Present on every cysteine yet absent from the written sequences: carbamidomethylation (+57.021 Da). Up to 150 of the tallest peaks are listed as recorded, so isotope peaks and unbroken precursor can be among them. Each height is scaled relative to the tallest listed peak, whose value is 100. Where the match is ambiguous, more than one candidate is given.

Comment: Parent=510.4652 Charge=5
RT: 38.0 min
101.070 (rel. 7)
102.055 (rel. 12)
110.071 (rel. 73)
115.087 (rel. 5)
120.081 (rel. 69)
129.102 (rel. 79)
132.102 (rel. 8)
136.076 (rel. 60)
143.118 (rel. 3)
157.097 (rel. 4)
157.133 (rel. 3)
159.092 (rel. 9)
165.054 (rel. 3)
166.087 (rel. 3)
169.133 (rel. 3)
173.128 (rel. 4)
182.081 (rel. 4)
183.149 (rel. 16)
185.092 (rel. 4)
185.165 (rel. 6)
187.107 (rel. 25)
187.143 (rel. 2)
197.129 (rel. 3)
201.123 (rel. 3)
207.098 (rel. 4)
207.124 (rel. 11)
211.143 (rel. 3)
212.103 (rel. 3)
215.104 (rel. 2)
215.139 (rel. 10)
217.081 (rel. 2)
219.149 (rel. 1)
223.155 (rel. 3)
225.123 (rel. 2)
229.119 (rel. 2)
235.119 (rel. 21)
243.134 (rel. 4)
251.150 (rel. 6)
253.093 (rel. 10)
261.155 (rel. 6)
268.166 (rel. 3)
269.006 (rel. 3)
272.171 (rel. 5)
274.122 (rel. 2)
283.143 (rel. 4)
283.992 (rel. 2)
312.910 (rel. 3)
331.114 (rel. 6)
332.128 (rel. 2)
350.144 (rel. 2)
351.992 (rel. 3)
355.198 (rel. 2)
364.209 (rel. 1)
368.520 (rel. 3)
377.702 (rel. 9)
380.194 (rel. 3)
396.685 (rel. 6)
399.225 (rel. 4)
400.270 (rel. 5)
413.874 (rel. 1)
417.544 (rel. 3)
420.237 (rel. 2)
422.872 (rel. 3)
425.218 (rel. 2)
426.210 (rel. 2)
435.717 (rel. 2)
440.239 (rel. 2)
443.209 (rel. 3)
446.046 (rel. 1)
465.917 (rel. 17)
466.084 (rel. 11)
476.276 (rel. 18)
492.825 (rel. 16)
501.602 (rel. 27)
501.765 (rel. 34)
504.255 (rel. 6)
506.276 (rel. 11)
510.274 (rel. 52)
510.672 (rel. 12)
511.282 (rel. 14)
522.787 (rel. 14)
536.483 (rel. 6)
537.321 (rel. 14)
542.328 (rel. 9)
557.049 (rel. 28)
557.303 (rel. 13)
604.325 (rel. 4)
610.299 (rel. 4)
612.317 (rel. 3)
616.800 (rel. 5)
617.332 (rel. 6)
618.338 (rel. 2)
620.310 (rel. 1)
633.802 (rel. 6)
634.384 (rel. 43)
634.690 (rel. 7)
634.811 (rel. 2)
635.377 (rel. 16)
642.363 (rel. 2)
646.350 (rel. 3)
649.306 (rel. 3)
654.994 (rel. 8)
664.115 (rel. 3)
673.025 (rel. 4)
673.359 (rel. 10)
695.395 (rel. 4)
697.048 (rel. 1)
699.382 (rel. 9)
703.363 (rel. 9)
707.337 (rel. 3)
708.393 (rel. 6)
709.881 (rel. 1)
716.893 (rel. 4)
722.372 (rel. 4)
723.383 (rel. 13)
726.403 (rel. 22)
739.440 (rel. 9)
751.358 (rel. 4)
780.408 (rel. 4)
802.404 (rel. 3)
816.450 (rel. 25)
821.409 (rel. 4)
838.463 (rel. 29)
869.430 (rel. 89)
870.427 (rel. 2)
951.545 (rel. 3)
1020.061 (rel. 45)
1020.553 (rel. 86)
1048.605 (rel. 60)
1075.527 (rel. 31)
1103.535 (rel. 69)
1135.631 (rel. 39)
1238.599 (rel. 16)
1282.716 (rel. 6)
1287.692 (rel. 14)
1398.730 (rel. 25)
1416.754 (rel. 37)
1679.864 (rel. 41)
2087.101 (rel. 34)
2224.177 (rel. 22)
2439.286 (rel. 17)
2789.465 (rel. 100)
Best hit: FARELHDPHYFSPIGFPHKRP
Confidence in the match: very high
Modified residues: none; Calculated monoisotopic mass: 2547.2924 Da; Error: -1.1 ppm; Bonds covered: 15 of 20; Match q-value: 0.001; Protein match: Clusterin (Clu, Q06890); Species: Mus musculus
Marked peaks: imm. E at 102.055; imm. H at 110.071; imm. F at 120.081; imm. Y at 136.076; y(6) 3+ at 261.155; internal-PIG at 268.166; y(2) at 272.171; internal-HDP at 350.144; internal-SPIG at 355.198; b(9) 3+ at 368.520; b(6) 2+ at 377.702; internal-ELH at 380.194; y(3) at 400.270; b(10) 3+ at 422.872; b(7)-H2O 2+ at 426.210; y(8) 2+ at 476.276; b(4) at 504.255; y(4) at 537.321; b(5) at 617.332; b(5) iso1 at 618.338; b(10) 2+ at 633.802; y(5) at 634.384; b(11) 2+ at 707.337; y(12) 2+ at 723.383; y(7) at 838.463; b(7) at 869.430; b(7) iso1 at 870.427; y(8) at 951.545; y(9) at 1048.605; b(9) at 1103.535; y(10) at 1135.631; y(11) at 1282.716; y(14) at 1679.864

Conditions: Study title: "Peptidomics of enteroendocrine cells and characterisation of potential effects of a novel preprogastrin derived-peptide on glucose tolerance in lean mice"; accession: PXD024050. The sample was taken from Mus musculus. The peptides went into the measurement without being digested by a protease. Spectra from Q Exactive.